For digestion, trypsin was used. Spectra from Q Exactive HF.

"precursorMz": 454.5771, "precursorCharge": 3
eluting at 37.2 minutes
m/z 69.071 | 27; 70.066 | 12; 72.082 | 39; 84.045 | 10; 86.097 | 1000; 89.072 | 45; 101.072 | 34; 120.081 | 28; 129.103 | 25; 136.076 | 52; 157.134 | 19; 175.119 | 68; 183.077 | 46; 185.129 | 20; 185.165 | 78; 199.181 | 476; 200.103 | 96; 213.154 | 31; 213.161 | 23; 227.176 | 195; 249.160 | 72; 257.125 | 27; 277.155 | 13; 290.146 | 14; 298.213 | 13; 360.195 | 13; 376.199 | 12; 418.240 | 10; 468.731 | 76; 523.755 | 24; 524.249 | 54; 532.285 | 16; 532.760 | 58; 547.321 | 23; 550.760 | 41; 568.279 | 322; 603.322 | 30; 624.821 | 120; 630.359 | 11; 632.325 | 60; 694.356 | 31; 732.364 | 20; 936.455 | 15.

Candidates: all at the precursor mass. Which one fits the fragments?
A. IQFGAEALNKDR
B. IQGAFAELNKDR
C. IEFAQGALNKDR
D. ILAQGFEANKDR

Answer: D
Matched b and y ions stand at 5 for A, 5 for B, 5 for C and 14 for D.

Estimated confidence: 99%
Peak labels: E-18 immonium 84.045, L/I immonium 86.097, Q immonium 101.072, F immonium 120.081, int. LA-28 157.134, y1 175.119, int. LA 185.129, a2 199.181, int. AQ 200.103, b2 227.176, int. AQG 257.125, y2 290.146, b3 298.213, y3 418.240, y8^2+ 468.731, y9-18^2+ 523.755, y9-17^2+ 524.249, y4 532.285, y9^2+ 532.760, y10^2+ 568.279, y5 603.322, y11^2+ 624.821, b6 630.359, y6 732.364, y8 936.455